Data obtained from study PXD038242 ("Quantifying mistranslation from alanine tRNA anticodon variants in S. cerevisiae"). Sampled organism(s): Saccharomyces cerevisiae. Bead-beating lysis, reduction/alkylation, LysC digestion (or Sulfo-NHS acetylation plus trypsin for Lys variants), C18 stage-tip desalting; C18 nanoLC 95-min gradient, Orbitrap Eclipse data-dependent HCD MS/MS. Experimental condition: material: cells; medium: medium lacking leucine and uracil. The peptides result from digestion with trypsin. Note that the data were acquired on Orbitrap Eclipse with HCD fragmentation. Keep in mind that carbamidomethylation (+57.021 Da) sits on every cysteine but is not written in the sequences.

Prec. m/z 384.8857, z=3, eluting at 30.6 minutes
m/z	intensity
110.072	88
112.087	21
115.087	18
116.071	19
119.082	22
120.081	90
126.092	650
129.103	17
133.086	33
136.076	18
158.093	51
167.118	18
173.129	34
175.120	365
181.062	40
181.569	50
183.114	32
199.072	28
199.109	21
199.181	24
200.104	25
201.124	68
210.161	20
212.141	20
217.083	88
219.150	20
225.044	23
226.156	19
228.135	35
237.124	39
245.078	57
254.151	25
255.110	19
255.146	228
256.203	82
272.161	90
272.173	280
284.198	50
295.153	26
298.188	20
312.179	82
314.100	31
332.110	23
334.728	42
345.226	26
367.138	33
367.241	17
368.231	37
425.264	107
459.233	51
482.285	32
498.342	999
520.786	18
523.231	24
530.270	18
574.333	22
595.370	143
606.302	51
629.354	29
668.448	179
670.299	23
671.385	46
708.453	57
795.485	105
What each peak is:
* 110.072 = H immonium
* 112.087 = R-NH3 immonium
* 126.092 = K(ac)-NH3 immonium
* 158.093 = y1-NH3
* 175.120 = y1
* 201.124 = a2
* 295.153 = y2-NH3
* 298.188 = y4++
* 312.179 = y2
* 314.100 = internal DES-H2O
* 332.110 = internal DES
* 425.264 = y3
* 595.370 = y4
* 708.453 = y5
* 795.485 = y6
Best candidate: IDESLK[+42.0106]LHR (prob. 99%)
Modifications: acetylation on K6
Molecular formula: C50H85N15O16
Calculated mass: 1151.6299 Da
Precursor mass error: +4.7 ppm
Backbone bonds with an ion: 6 of 8
Observed mass: 1151.635 Da
Stretches of unproven order: I1-E3